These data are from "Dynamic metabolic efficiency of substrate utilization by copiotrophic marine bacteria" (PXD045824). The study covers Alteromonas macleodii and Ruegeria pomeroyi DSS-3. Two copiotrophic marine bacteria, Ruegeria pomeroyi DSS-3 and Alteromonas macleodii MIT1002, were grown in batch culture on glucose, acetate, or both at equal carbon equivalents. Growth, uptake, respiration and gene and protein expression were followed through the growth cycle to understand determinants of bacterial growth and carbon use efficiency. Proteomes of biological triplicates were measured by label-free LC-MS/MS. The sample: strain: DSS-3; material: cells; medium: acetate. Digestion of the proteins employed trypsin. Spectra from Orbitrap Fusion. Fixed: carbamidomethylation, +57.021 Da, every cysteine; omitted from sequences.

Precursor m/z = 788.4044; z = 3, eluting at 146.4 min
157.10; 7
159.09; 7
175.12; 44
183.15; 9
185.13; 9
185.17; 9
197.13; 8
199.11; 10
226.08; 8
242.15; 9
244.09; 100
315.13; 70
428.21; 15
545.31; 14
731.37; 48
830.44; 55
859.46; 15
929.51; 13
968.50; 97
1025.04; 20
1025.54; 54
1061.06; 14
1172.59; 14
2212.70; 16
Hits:
#1 DQAISMISPLIDQVVGELGAER with a sodium ion in place of a proton (+21.982 Da); the site is not settled: tentative, 40%
#2 another sequence or form: tentative, 60%
Measured neutral mass: 2362.191 Da
Marked peaks: internal-VG 157.10; y(1) 175.12; internal-AI 185.13; b(2)-H2O 226.08; internal-LGA 242.15; b(2) 244.09; b(3) 315.13; b(4) 428.21; y(5) 545.31; y(7) 731.37; y(8) 830.44; y(16)++ 859.46; y(9) 929.51; y(18)++ 968.50; y(19)++ 1025.04